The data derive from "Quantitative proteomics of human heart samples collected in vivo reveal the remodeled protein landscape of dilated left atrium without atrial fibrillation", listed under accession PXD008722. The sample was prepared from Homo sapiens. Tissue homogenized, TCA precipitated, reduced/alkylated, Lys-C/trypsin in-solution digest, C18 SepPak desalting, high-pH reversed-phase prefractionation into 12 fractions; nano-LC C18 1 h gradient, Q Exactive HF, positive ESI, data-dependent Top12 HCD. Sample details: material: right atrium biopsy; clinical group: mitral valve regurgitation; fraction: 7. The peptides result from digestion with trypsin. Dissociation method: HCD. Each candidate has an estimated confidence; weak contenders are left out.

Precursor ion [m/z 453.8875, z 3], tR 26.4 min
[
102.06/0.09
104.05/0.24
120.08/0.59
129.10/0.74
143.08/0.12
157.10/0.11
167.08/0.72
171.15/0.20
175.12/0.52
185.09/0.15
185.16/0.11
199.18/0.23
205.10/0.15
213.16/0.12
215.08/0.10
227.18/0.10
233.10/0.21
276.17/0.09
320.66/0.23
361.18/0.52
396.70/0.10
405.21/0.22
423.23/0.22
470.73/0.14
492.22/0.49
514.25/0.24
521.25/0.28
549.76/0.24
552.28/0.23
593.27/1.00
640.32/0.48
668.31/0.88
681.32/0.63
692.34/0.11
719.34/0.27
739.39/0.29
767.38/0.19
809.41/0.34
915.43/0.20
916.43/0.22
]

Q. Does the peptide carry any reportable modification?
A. No modification to report.

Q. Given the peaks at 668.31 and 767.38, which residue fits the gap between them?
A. Gap 99.07: valine (V), residue mass 99.07.

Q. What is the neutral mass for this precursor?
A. Neutral mass = 3 × (m/z − 1.00728) = 1358.641 Da.

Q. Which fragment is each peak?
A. 175.12 (y1 +R), 361.18 (y3 +AD), 492.22 (y4 +M), 593.27 (y5 +T), 692.34 (y6 +V), 521.25 (b5), 668.31 (b6 +F), 767.38 (b7 +V), 640.32 (a6), 739.39 (a7), 205.10 (internal TM-CO), 215.08 (internal TM-H2O), 233.10 (internal TM), 405.21 (internal GFVT), 104.05 (immonium M), 120.08 (immonium F)

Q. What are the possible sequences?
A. SRGYGFVTMADR
Confidence: 99%

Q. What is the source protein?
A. RNA-binding protein 24 (RBM24, Q9BX46), residues 51 to 62; it is shared, with other genes numbering 1.